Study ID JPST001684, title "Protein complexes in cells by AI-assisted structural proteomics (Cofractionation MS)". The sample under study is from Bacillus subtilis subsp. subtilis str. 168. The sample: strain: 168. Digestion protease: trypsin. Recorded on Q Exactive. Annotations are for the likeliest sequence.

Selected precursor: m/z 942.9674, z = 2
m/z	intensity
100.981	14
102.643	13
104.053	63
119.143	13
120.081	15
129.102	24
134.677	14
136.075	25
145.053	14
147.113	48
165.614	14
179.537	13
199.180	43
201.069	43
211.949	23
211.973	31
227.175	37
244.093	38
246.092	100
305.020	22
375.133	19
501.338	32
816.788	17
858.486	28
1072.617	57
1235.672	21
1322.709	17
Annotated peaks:
147.113	y1
501.338	y5
858.486	y8
1072.617	y10
1235.672	y11
1322.709	y12
246.092	b2
375.133	b3
129.102	y1-H2O
199.180	internal-LL-CO
227.175	internal-LL
244.093	internal-NE
104.053	immonium M
136.075	immonium Y
Ranked matches:
#1 MNETSSYTIEEVAGLLK (confident, 99%)
Chemical formula: C81H133N19O30S
Calculated mass: 1883.9186 Da
Error: +0.8 ppm
Share of listed intensity explained: 69%
Backbone bonds with an ion: 8 of 16
Protein: Uncharacterized protein YvgK (yvgK, O32207)
Residues: 1-17
Observed mass: 1883.920 Da
Order not shown by the fragments: M1-N2, T4-S5, T8-I9, E10-V12, A13-L16